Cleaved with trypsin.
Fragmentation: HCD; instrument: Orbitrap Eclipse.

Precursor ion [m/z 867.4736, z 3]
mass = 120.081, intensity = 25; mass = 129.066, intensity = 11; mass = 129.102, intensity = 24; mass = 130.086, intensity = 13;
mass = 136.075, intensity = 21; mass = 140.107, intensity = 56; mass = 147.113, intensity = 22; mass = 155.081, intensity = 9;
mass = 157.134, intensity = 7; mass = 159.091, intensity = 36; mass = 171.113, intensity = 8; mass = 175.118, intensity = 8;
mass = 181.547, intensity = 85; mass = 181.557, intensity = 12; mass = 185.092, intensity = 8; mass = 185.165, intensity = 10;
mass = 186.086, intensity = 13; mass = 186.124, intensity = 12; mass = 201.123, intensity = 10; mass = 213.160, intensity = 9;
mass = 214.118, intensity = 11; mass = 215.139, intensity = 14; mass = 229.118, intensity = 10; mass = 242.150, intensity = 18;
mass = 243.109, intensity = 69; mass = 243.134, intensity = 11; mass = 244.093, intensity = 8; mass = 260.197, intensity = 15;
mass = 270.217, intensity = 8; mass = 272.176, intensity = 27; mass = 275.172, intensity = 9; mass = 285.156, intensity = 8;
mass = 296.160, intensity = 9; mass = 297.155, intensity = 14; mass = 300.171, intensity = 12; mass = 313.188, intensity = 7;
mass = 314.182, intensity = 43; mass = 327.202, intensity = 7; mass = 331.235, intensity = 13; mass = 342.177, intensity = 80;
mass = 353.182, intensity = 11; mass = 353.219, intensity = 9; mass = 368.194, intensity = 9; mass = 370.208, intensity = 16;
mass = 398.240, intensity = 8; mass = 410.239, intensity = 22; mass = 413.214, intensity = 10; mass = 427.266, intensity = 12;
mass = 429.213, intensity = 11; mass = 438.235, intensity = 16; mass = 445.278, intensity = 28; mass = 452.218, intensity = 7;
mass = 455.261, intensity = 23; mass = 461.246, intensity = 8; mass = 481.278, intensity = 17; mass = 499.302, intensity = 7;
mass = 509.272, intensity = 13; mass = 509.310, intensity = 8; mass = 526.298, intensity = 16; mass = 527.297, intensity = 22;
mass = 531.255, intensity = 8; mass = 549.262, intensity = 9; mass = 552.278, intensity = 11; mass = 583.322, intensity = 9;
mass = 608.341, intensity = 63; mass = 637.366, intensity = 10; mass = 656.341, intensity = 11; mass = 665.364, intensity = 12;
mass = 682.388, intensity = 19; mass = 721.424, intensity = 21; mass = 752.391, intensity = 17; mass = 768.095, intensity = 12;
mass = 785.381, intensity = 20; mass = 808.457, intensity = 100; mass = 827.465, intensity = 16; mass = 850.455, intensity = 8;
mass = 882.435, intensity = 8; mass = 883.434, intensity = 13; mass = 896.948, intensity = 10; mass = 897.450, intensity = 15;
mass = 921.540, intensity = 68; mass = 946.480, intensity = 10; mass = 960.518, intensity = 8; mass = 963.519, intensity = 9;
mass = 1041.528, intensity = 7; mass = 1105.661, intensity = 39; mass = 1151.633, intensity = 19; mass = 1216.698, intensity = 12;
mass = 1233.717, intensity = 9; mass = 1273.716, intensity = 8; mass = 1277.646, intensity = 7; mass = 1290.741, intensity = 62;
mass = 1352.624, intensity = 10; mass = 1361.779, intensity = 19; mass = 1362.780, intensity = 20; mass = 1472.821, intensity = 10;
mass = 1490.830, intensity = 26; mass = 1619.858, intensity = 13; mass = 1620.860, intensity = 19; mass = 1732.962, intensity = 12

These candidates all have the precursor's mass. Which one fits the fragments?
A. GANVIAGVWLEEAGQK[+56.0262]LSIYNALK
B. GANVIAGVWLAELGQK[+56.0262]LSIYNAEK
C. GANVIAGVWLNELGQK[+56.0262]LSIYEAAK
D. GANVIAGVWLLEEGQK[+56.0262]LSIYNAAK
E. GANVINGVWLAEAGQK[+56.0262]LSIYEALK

The answer is A. The b and y ion matches total 22 for A, 10 for B, 10 for C, 10 for D and 7 for E.

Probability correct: 90%
Annotated peaks:
mz,ion
808.46,y7
342.18,b4
243.11,b3
921.54,y8
608.34,y5
1290.74,y11
314.18,a4
1105.66,y9
159.09,imm(W)
445.28,y4
272.18,int(WL-CO)
1490.83,y13
129.10,y1-H2O
455.26,b5
147.11,y1
721.42,y6
136.08,imm(Y)
1362.78,y12 isotope
682.39,b8
1361.78,y12
1620.86,y14 isotope
242.15,int(IAG)
526.30,b6
438.24,b5-NH3
370.21,int(GQK[+56.0262])
260.20,y2
215.14,int(LE-CO)
331.24,y3
509.27,b6-NH3
1619.86,y14
186.09,int(AN)
130.09,y1-NH3
427.27,y4-H2O
1216.70,y10-NH3
665.36,b8-NH3
186.12,int(NV-CO)
300.17,int(WL)
1732.96,y15
129.07,b2
214.12,int(NV)
429.21,int(WLE)
243.13,int(LE)
201.12,int(LS)
1472.82,y13-H2O
637.37,y11-NH3(2+)
185.17,int(VI-CO)
213.16,int(VI)
1233.72,y10
583.32,b7
296.16,y5-NH3(2+)
285.16,int(ANV)
1273.72,y11-NH3
850.46,b9-H2O
398.24,int(ANVI)
327.20,int(NVI)
313.19,int(QK[+56.0262])